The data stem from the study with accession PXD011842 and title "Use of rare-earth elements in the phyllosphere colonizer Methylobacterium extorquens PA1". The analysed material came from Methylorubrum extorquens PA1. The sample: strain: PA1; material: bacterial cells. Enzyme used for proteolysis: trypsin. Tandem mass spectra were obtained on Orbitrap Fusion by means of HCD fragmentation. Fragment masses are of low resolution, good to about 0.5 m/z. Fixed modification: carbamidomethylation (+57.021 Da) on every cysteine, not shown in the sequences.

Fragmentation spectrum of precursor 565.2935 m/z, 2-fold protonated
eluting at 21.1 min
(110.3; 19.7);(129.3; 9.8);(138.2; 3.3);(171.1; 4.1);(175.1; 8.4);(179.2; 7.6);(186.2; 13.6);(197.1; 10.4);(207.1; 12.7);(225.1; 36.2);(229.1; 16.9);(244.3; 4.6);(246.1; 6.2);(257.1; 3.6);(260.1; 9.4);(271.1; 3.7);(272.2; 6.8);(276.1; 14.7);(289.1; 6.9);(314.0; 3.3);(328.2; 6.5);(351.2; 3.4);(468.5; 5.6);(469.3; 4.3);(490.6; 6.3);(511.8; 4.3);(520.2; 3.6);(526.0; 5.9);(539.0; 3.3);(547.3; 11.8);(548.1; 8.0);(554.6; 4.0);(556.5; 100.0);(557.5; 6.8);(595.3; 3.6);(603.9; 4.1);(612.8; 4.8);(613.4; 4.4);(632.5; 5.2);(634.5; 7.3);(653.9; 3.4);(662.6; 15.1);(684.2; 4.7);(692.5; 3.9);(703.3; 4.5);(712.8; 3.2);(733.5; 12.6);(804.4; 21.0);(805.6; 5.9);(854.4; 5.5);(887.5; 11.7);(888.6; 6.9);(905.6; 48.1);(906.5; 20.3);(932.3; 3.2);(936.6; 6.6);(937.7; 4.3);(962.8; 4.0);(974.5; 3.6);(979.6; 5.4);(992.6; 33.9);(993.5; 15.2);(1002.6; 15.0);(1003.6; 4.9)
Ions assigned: 556.5 [parent-H2O^2], 905.6 [y8], 225.1 [b2], 992.6 [y9], 804.4 [y7], 906.5 [y8 isotope], 993.5 [y9 isotope], 207.1 [b2-H2O], 733.5 [y6], 887.5 [y8-H2O], 197.1 [a2], 175.1 [y1], 888.6 [y8-H2O isotope], 805.6 [y7 isotope], 632.5 [y5], 257.1 [y2-NH3], 974.5 [y9-H2O]
Top candidate: HSTATIMNVR 98%
PTMs: none
Chemical formula: C46H80N16O15S
Monoisotopic mass: 1128.5710 Da
Error: +1.3 ppm
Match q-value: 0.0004
Source protein: BLUF domain-containing protein (KEC54_00355, A0AAX3WHP2)
Position in protein: 75-84
Residues whose order the peaks leave open: I6-V9